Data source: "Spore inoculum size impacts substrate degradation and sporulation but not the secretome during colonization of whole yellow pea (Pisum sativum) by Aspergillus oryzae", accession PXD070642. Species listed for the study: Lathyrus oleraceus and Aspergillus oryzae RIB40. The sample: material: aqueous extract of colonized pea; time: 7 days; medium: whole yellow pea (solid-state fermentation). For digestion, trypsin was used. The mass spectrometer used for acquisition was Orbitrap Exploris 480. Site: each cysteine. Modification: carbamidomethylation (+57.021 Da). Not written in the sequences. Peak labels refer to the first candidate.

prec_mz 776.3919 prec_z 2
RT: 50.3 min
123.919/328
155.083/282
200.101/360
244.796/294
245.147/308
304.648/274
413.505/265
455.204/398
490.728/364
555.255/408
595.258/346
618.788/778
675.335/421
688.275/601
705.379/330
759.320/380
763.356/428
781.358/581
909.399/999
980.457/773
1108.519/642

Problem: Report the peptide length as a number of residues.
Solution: A total of 14 residues.

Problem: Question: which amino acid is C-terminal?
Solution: L/I, leucine or isoleucine.

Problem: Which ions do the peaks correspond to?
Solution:
* 595.258 = b5
* 781.358 = b7 +SV
* 909.399 = b8 +Q
* 455.204 = b8^2
* 980.457 = b9 +A
* 490.728 = b9^2
* 1108.519 = b10 +Q
* 618.788 = b11^2 +Q
* 675.335 = b12^2 +L
* 763.356 = b7-H2O

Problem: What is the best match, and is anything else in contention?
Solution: DDVHQSVQAQQLAL
Conf.: very high

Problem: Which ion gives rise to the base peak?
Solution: The identity of the m/z 909.399 peak is b8: the first 8 residues (DDVHQSVQ), charge 1+.

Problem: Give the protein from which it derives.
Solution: 5-methyltetrahydropteroyltriglutamate--homocysteine S-methyltransferase (AO090023000837, Q2UGH7, Aspergillus oryzae), residues 583 to 596.

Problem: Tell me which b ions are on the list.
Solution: b5, b7, b8, b9, b10, b11 and b12.